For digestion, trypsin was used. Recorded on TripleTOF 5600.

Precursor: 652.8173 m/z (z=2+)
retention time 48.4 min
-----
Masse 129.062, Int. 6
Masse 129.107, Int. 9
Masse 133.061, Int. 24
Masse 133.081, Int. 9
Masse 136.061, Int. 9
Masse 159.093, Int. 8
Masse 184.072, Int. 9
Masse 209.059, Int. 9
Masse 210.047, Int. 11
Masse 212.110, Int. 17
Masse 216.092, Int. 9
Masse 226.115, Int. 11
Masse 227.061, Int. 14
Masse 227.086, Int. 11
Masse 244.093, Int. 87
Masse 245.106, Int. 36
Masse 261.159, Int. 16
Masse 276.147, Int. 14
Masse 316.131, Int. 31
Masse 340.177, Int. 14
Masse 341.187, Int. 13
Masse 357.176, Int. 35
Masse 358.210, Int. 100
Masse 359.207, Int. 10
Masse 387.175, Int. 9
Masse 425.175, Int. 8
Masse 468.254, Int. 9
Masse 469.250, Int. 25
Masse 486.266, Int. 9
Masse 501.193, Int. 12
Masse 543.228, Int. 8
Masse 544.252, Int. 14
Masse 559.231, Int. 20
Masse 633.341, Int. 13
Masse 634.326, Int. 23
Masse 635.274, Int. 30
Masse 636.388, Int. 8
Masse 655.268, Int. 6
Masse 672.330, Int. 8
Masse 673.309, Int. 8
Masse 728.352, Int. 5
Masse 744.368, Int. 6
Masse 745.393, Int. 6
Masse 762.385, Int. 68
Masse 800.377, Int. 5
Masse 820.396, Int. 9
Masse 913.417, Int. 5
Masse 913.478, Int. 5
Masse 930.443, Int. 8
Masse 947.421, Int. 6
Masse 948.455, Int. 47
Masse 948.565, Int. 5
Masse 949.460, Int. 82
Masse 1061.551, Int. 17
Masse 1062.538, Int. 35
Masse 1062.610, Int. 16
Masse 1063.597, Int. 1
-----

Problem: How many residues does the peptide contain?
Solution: It has 10 residues.

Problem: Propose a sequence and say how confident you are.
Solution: DQLWEFQPNK
Match probability: 0.99
Alternative assignments: none in contention

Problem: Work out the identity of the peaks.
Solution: 159.093 is immonium W; 244.093 is b2; 261.159 is y2; 316.131 is int(WE); 341.187 is y3-NH3; 357.176 is b3; 358.210 is y3; 469.250 is y4-NH3; 486.266 is y4; 633.341 is y5; 655.268 is b5-NH3; 744.368 is y6-H2O; 762.385 is y6; 930.443 is y7-H2O; 947.421 is b7; 948.455 is y7; 1061.551 is y8

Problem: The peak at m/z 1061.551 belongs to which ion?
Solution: The peak at m/z 1061.551 is y8: the last 8 residues (LWEFQPNK), charge 1+.

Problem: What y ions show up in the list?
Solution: y2, y3, y4, y5, y6, y7 and y8.

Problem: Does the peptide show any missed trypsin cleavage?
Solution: Zero missed sites.